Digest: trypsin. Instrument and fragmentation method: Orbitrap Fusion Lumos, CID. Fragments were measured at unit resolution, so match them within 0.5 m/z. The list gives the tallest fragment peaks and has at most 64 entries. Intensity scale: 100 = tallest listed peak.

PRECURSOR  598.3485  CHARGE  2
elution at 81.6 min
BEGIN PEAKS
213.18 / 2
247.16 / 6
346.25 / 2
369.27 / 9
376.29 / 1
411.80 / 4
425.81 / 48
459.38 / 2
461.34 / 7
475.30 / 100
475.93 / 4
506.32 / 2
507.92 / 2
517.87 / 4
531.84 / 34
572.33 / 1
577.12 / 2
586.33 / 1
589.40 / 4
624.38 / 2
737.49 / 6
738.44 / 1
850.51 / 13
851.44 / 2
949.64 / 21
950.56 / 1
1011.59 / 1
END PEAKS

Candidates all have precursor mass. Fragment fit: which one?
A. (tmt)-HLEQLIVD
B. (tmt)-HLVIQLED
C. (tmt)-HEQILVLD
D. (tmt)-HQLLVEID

Answer: C ((tmt)-HEQILVLD).

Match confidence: 0.99
Peaks accounted for:
247.16  y2
346.25  y3
369.27  b4++
425.81  b5++
475.30  b6++
531.84  b7++
589.40  precursor-H2O++
624.38  b3
737.49  b4
738.44  b4 M+1
850.51  b5
851.44  b5 M+1
949.64  b6
950.56  b6 M+1